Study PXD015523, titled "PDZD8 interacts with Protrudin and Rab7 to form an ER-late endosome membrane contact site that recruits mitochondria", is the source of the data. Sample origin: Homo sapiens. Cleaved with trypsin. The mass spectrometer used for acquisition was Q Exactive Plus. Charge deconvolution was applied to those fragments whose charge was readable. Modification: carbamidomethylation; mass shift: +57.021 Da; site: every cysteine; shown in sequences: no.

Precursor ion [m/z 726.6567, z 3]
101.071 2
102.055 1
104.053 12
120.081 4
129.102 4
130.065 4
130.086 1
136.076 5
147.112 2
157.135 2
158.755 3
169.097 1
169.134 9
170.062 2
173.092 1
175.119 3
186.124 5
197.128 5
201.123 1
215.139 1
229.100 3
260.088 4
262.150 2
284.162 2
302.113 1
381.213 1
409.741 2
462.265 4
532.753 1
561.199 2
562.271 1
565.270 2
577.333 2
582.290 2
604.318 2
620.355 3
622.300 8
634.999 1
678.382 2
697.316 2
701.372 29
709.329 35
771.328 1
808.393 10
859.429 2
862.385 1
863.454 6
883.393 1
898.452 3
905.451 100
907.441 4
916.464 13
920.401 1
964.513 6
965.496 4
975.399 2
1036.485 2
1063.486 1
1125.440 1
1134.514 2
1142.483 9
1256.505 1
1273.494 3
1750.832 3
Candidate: AENGPIDWSGDMPVSCSLSR (confidence 99%)
Modified residues: only the fixed ones; Explained intensity: 63%; Bonds covered: 11 of 19; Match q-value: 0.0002; Protein: Serine/threonine-protein kinase TBK1 (TBK1, Q9UHD2); Measured neutral mass: 2176.948 Da; Order taken from the database: A1-I6, S9-D11, S17-L18
Peaks accounted for: 102.06: E immonium, 104.05: M immonium, 169.13: internal PV-CO, 173.09: a(2), 175.12: y(1), 197.13: internal PV, 201.12: internal SL, 229.10: internal MP, 260.09: internal SGD, 262.15: y(2), 284.16: internal PVS, 302.11: internal DW, 462.27: y(4), 565.27: b(6)-NH3, 582.29: b(6), 622.30: y(5), 697.32: b(7), 709.33: y(6), 808.39: y(7), 883.39: b(8), 905.45: y(8), 1036.49: y(9), 1125.44: b(11)-NH3, 1134.51: y(10)-NH3, 1142.48: b(11), 1256.51: b(12)-NH3, 1273.49: b(12)